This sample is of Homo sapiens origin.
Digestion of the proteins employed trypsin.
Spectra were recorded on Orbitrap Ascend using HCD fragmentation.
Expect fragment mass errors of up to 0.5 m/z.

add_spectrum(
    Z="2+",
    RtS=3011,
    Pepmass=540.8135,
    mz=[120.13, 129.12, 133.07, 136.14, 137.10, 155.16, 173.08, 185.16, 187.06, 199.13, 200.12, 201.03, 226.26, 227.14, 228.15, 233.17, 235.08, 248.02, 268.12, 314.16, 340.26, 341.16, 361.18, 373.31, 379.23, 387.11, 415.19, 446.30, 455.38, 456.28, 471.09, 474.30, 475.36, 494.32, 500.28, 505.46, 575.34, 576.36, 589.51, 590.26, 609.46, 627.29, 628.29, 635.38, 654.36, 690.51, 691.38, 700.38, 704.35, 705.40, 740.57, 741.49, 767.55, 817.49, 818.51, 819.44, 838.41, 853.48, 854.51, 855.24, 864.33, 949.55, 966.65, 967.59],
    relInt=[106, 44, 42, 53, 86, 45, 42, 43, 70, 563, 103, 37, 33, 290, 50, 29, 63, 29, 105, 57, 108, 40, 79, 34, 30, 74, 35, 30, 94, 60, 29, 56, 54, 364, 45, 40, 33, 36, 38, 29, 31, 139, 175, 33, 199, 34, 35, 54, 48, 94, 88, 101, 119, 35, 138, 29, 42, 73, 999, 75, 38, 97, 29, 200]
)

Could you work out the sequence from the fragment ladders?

A neutral mass of 1079.612 Da follows from the precursor at m/z 540.8135 with charge 2+.

Series: y; read from: C-terminus; start: water plus a proton (19.018):
y ion 155.16: +136.14 = an unresolved gap
y ion 268.12: +112.96 = L/I
y ion 494.32: +226.20 = a gap that may be E + P, or L/I + L/I (this step gives no order)
y ion 654.36: +160.04 = C(+57.02)
y ion 767.55: +113.19 = L/I
y ion 854.51: +86.96 = S
y ion 967.59: +113.08 = L/I
Final y -> MH+: 113.03 = L/I

The b series goes from the N-terminus, and its starting value is a proton (1.007):
b2 227.14: +226.13 = a gap that may be E + P, or L/I + L/I (this step gives no order)
b3 314.16: +87.02 = S

The steps fix LLSLC(+57.02)<gap 226.20>L<gap 136.14>, where a mass stands for residues that they leave open. Leu and Ile weigh the same, so both are written L.

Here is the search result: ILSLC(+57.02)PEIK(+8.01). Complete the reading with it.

226.20 = PE (calculated 226.095)
136.14 = K(+8.01) (calculated 136.109)
Peptide mass: 1079.614 Da (calculated).

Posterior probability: 99%
Explained peaks:
137.10 → y1-H2O
155.16 → y1
199.13 → a2
227.14 → b2
268.12 → y2
314.16 → b3
379.23 → y3-H2O
494.32 → y4
654.36 → y5
767.55 → y6
854.51 → y7
949.55 → y8-H2O
967.59 → y8